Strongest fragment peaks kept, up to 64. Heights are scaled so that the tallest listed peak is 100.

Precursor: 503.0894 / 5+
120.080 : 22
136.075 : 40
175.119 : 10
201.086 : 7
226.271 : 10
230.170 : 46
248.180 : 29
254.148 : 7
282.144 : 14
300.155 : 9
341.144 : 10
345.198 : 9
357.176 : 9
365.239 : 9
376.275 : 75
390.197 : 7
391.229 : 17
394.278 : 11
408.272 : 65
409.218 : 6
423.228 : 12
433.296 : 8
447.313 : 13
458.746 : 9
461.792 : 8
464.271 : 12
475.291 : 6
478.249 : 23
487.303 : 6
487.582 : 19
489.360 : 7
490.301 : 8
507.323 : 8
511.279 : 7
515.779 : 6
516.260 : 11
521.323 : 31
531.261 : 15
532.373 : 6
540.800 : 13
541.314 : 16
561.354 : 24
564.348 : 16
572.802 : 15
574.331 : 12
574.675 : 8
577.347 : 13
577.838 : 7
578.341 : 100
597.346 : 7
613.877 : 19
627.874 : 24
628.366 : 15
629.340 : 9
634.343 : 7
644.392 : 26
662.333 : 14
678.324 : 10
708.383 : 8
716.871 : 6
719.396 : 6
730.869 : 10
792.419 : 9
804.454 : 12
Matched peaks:
| m/z | ion |
|---|---|
| 376.275 | y1 +K(tmt) |
| 447.313 | y2 +A |
| 561.354 | y3 +N |
| 708.383 | y4 +M(ox) |
| 423.228 | y5^2 +H |
| 458.746 | y6^2 +A |
| 516.260 | y7^2 +D |
| 572.802 | y8^2 +L |
| 629.340 | y9^2 +L |
| 345.198 | b1 +(tmt)-D |
| 408.272 | b3^2 +LK(tmt) |
| 521.323 | b5^2 +PE |
| 578.341 | b6^2 +N |
| 627.874 | b7^2 +V |
| 644.392 | y4-64 |
| 391.229 | y5-64^2 |
| 540.800 | y8-64^2 |
| 597.346 | y9-64^2 |
| 300.155 | LDA internal |
| 341.144 | PEN internal |
| 230.170 | intact tag |
Rank 1: (tmt)-DLK(tmt)PENVLLDAHM(ox)NAK(tmt)
How sure: 99%
Mods: a TMT 6/10/11-plex tag on the N-terminus, a TMT 6/10/11-plex tag on K3, oxidation on M13 and a TMT 6/10/11-plex tag on K16 | Elemental formula: C102[13C]12H190N25[15N]3O32S | Theoretical neutral mass: 2510.4135 Da | Matched intensity: 52% | Cleavages seen: 13 of 15 | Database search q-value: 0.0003 | Observed mass: 2510.411 Da

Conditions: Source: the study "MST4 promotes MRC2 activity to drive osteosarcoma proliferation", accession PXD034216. Sample source (organism): Homo sapiens. The sample: strain: SaOS-2; material: osteosarcoma cells; tmt mix: MST4 overexpression and empty vector control, three replicates each. Protease for the digest: trypsin. Instrument: Orbitrap Fusion (fragmentation by HCD).